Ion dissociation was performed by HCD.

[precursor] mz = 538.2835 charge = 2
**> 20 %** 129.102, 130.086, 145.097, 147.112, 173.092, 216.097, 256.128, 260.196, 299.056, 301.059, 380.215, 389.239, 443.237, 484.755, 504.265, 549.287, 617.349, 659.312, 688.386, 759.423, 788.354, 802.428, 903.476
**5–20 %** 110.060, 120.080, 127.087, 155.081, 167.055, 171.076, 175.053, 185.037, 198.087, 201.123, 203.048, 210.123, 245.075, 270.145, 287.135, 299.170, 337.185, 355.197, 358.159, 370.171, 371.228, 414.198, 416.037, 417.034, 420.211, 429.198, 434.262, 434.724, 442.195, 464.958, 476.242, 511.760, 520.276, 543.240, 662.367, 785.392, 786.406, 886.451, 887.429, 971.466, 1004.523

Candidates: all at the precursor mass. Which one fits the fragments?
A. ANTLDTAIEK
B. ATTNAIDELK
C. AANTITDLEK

It is B, ATTNAIDELK. Tally of matched b and y ions: 4 for A, 10 for B and 4 for C.

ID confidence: very strong, 99%
Fragment ions: 903.476 y8; 688.386 y6; 802.428 y7; 617.349 y5; 504.265 y4; 145.097 a2; 173.092 b2; 260.196 y2; 147.112 y1; 216.097 int. TN; 256.128 b3-H2O; 130.086 y1-NH3; 443.237 y8-H2O 2+; 389.239 y3; 129.102 y1-H2O; 155.081 b2-H2O; 371.228 y3-H2O; 886.451 y8-NH3; 358.159 int. IDE; 287.135 int. TNA; 245.075 int. DE; 299.170 int. NAI; 414.198 int. NAID; 198.087 int. TN-H2O; 429.198 int. AIDE; 442.195 b5-NH3; 370.171 b4-H2O; 1004.523 y9